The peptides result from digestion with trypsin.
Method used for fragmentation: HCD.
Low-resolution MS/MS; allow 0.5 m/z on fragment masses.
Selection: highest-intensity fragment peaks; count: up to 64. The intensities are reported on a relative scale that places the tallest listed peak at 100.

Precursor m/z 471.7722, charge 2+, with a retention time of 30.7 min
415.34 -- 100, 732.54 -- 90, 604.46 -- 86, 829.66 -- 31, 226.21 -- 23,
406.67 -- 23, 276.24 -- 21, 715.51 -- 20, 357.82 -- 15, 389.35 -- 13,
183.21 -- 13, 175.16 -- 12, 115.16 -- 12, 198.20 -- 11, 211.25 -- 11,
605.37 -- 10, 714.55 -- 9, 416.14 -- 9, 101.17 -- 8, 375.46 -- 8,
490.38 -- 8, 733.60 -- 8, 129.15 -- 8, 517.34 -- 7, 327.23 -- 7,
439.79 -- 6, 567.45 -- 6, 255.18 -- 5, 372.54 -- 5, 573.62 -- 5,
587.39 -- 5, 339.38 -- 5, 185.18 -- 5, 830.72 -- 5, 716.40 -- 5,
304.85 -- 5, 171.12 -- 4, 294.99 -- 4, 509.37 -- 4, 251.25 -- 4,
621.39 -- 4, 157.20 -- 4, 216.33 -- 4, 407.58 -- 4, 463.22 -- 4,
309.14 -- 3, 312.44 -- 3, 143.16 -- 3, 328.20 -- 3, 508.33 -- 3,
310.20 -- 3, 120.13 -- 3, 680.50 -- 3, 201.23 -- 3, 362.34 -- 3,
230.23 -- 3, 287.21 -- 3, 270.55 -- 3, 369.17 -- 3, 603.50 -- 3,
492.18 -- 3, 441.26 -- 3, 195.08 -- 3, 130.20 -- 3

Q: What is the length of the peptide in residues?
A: Residues: 8.

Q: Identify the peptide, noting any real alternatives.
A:
- LPQSQLTR | near certain

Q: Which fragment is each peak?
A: 175.16 = y1 +R; 276.24 = y2 +T; 389.35 = y3 +L; 517.34 = y4 +Q; 604.46 = y5 +S; 732.54 = y6 +Q; 829.66 = y7 +P; 415.34 = y7++; 211.25 = b2 +LP; 339.38 = b3 +Q; 157.20 = y1-H2O; 587.39 = y5-NH3; 714.55 = y6-H2O; 715.51 = y6-NH3; 357.82 = y6-H2O++; 183.21 = a2; 605.37 = y5 M+1; 716.40 = y6-NH3 M+1; 733.60 = y6 M+1; 830.72 = y7 M+1

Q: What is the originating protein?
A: V-type ATP synthase beta chain (atpB, Q9RWG7), residues 439 to 446.

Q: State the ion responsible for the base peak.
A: The ion observed at m/z 415.34 is y7++. It represents the last 7 residues (PQSQLTR), charge 2+.

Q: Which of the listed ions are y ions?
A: y1, y2, y3, y4, y5, y6 and y7.